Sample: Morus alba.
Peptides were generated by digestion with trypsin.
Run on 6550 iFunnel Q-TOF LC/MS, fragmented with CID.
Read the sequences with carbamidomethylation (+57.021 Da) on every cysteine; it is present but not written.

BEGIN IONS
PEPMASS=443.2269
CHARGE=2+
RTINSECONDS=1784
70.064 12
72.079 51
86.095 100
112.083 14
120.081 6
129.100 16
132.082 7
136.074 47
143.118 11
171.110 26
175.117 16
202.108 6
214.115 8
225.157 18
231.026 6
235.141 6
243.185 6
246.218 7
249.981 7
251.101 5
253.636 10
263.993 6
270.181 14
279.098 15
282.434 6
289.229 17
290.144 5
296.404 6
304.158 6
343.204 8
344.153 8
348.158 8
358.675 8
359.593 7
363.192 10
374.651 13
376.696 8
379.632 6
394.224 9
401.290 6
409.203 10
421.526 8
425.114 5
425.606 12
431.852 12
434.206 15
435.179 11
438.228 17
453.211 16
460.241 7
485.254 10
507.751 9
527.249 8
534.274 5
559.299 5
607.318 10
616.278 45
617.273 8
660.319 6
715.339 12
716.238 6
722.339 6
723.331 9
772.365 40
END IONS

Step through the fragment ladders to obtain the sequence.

The precursor at m/z 443.2269, charge 2+, has a neutral mass of 884.439 Da.

With water plus a proton (19.018) as the starting point, the y ladder from the C-terminus reads:
y1 175.117: +156.099 = R
y2 290.144: +115.027 = D
y3 453.211: +163.067 = Y
y4 616.278: +163.067 = Y
y5 715.339: +99.061 = V
y6 772.365: +57.026 = G
The gap from the last y ion to the whole peptide (MH+) is 113.08, which corresponds to L/I

Take a proton (1.007) as the start and read the b series from the N-terminus:
b2 171.110: +170.103 = a gap (could be A + V, or G + L/I, in either order)
b3 270.181: +99.071 = V

Peptide: IGVYYDR | calculated mass: 884.439 Da. Telling L from I takes more than these masses.

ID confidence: secure
Explained peaks:
imm(L/I) 86.095
imm(V) 72.079
imm(Y) 136.074
y4 616.278
y6 772.365
b2 171.110
y3 453.211
y1 175.117
internal YD 279.098
b3 270.181
y5 715.339
a2 143.118
y2 290.144
internal YD-CO 251.101